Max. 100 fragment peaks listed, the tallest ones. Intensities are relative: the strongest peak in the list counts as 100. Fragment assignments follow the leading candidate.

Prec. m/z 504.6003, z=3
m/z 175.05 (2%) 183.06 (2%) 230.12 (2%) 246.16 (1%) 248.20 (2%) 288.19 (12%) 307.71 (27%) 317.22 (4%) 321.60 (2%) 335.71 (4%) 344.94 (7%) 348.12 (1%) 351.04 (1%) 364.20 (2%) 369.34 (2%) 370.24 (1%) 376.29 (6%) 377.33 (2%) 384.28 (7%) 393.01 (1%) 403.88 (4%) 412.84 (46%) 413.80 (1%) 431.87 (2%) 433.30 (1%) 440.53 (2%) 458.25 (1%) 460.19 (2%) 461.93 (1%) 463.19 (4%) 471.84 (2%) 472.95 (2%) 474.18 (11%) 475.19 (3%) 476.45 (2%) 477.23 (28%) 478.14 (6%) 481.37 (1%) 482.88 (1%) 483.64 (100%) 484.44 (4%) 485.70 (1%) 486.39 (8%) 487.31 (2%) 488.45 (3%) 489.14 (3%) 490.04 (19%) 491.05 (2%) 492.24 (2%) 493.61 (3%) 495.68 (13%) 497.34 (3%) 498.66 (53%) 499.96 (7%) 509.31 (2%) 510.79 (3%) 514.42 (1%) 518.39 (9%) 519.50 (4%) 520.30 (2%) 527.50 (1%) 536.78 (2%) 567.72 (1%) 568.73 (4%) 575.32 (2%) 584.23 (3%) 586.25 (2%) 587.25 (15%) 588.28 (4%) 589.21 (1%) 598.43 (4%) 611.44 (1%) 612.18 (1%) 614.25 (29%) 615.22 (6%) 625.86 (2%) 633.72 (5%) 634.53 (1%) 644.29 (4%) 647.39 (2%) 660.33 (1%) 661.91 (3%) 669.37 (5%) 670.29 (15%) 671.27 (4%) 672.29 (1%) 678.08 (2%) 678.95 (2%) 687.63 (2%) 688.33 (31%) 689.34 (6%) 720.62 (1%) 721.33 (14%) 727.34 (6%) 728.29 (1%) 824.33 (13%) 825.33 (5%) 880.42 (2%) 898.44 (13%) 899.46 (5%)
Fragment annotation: 175.05 is y1+ +R; 477.23 is y4+ +C(+57.02)AA; 614.25 is y5+ +H; 307.71 is y5++; 727.34 is y6+ +L; 364.20 is y6++; 824.33 is y7+ +P; 412.84 is y7++; 463.19 is y8++ +T; 584.23 is y10++ +EL; 474.18 is b2+ +(+229.16)-DE; 587.25 is b3+ +L; 688.33 is b4+ +T; 898.44 is b6+ +PL; 518.39 is b7++ +H; 598.43 is b8++ +C(+57.02); 633.72 is b9++ +A; 669.37 is b10++ +A; 670.29 is b4-H2O+; 498.66 is p-H2O+++; 475.19 is b2+ M+1; 478.14 is y4+ M+1; 588.28 is b3+ M+1; 615.22 is y5+ M+1; 671.27 is b4-H2O+ M+1; 689.34 is b4+ M+1; 728.29 is y6+ M+1; 825.33 is y7+ M+1; 899.46 is b6+ M+1
Match: (+229.16)-DELTPLHC(+57.02)AAR
Match probability: 99%
PTMs: a TMT 6/10/11-plex tag on the N-terminus and carbamidomethylation on C8; Chemical formula: C61[13C]4H107N18[15N]O20S; Mass error: +1.7 ppm; Matched intensity: 53%; Cleavages seen: 10 of 10; Protein match: Ankyrin-1 (ANK1, P16157); Residues the ladder does not order: none

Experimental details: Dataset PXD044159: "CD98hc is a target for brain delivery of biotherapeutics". Sample origin: Homo sapiens. Digestion was done with trypsin. Recorded with CID fragmentation (instrument: Orbitrap Fusion). Expect fragment mass errors of up to 0.5 m/z.